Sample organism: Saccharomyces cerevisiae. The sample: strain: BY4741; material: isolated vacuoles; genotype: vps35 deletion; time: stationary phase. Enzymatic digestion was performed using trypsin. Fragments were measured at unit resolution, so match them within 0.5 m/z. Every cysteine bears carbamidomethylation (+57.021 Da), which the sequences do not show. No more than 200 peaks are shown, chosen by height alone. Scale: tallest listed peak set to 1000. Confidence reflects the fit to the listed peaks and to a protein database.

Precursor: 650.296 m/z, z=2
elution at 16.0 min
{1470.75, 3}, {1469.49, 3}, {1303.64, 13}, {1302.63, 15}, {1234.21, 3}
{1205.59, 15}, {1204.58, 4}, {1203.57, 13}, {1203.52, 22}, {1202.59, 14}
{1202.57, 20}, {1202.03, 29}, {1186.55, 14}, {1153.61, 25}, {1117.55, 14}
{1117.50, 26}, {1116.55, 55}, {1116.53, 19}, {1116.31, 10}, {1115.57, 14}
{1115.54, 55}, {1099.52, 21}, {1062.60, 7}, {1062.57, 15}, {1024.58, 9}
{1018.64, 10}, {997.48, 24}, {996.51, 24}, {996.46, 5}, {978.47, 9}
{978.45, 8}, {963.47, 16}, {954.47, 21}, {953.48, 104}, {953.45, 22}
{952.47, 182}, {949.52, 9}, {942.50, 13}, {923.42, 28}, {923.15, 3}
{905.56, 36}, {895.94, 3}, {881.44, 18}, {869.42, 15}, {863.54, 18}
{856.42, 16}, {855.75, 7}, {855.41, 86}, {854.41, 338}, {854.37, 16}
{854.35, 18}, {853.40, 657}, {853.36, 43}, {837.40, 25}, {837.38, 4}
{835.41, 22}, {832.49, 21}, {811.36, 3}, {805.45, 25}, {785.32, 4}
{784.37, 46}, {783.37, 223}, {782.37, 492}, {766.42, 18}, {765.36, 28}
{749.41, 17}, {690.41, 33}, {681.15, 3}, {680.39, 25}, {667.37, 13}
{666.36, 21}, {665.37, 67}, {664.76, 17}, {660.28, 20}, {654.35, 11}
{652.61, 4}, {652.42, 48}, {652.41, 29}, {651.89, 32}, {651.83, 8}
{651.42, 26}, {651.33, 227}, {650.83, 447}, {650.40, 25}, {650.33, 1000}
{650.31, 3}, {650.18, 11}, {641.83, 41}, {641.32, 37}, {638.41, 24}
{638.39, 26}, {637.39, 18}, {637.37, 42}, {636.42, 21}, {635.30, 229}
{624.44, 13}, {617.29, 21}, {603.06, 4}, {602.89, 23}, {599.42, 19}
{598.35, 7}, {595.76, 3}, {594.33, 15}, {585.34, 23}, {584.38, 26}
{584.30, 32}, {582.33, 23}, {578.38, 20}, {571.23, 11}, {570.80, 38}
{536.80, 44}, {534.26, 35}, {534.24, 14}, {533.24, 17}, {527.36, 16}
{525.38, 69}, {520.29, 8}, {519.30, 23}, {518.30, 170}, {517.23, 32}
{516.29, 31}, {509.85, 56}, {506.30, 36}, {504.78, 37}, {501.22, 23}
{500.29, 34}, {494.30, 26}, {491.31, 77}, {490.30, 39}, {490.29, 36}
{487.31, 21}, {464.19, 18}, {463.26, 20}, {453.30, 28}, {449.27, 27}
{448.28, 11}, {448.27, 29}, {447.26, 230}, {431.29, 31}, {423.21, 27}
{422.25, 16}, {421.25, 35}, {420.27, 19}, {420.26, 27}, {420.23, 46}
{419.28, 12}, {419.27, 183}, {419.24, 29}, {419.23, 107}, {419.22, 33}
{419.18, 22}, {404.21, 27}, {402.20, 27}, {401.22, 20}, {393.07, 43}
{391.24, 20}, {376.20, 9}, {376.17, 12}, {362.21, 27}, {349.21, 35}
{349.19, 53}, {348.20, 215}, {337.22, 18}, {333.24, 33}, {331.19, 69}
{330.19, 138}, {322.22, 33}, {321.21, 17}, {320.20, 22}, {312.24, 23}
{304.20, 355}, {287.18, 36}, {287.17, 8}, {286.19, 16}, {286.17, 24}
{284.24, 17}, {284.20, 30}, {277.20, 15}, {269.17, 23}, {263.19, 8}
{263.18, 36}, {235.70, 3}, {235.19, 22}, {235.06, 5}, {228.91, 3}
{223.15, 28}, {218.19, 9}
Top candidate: PSYVAFTDDER - confident
Bonds covered: 9 of 10 | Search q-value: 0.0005 | From protein: Endoplasmic reticulum chaperone BiP (KAR2, P16474) | Position in protein: 85-95 | Order not shown by the fragments: E10-R11
Peak annotations:
| m/z | ion |
|---|---|
| 304.20 | y2 |
| 419.27 | y3 |
| 534.26 | y4 |
| 635.30 | y5 |
| 782.37 | y6 |
| 853.40 | y7 |
| 952.47 | y8 |
| 1115.54 | y9 |
| 1202.57 | y10 |
| 348.20 | b3 |
| 447.26 | b4 |
| 518.30 | b5 |
| 665.37 | b6 |
| 881.44 | b8 |
| 996.51 | b9 |
| 286.17 | y2-18 |
| 287.18 | y2-17 |
| 401.22 | y3-18 |
| 402.20 | y3-17 |
| 517.23 | y4-17 |
| 617.29 | y5-18 |
| 765.36 | y6-17 |
| 835.41 | y7-18 |
| 330.19 | b3-18 |
| 500.29 | b5-18 |
| 320.20 | a3 |
| 448.27 | b4 isotope |
| 519.30 | b5 isotope |
| 636.42 | y5 isotope |
| 666.36 | b6 isotope |
| 783.37 | y6 isotope |
| 854.35 | y7 isotope |
| 953.45 | y8 isotope |